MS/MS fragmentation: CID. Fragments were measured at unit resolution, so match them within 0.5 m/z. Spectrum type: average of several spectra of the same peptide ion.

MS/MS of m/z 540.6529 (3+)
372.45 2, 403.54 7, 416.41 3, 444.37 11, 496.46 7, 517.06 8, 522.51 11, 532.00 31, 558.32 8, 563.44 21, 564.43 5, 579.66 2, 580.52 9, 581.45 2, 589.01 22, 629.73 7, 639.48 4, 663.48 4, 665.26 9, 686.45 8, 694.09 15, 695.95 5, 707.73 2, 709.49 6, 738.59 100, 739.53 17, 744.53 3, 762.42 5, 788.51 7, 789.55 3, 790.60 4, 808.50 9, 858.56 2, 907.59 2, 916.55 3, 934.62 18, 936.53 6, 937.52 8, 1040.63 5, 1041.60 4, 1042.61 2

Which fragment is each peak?
563.44 is y2, 934.62 is y6, 532.00 is y7++, 589.01 is y8++, 444.37 is b3, 558.32 is b4, 686.45 is b5, 372.45 is b6++, 665.26 is b10++, 694.09 is y10-H2O++, 564.43 is y2 iso1

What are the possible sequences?
* [iTRAQ4plex]-AEVNQGNTVK[iTRAQ4plex]K[iTRAQ4plex]	very strong

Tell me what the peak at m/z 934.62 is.
mz=934.62; ion=y6; description=the last 6 residues (GNTVKK), charge 1+

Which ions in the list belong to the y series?
y2, y6, y7 and y8.